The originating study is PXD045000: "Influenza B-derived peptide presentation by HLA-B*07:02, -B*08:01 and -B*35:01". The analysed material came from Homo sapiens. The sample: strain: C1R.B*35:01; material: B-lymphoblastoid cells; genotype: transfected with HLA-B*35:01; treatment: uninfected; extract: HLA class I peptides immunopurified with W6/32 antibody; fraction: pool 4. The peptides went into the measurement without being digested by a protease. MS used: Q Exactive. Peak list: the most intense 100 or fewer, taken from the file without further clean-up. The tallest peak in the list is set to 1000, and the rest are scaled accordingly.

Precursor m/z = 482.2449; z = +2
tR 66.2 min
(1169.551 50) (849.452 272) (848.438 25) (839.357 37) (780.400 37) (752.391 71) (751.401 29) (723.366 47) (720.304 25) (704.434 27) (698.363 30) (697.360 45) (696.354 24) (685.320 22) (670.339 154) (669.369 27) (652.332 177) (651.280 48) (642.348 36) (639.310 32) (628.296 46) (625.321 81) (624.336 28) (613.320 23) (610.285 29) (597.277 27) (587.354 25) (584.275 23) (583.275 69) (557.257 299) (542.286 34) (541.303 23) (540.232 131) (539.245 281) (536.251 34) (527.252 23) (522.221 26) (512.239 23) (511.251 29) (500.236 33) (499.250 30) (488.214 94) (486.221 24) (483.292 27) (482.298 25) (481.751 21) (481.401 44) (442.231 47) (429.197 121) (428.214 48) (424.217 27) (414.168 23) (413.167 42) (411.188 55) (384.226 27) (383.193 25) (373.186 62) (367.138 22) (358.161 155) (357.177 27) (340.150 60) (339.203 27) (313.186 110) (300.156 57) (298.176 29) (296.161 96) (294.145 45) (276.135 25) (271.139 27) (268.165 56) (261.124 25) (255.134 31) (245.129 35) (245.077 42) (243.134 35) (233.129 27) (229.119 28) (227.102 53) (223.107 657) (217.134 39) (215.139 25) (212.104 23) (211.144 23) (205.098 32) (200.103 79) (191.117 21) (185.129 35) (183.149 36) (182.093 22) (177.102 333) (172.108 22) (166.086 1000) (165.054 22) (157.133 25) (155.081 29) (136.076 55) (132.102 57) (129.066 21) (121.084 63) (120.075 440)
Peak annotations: 166.09 y1 +F, 223.11 y2 +G, 294.15 y3 +A, 200.10 b2 +QA, 313.19 b3 +L, 442.23 b4 +E, 557.26 b5 +D, 670.34 b6 +L, 205.10 y2-H2O, 276.14 y3-H2O, 182.09 b2-H2O, 296.16 b3-NH3, 424.22 b4-H2O, 539.25 b5-H2O, 540.23 b5-NH3, 652.33 b6-H2O, 723.37 b7-H2O, 172.11 a2, 642.35 a6, 129.07 internal AG, 157.13 internal AL-CO, 185.13 internal AL, 215.14 internal LE-CO, 229.12 internal DL, 243.13 internal LE, 245.08 internal ED, 300.16 internal DLA, 340.15 internal LED-H2O, 357.18 internal DLAG, 358.16 internal LED, 429.20 internal ALED
Best match: QALEDLAGF, probability 50%; QAIEDLAGF, probability 50%
Neutral mass: 962.475 Da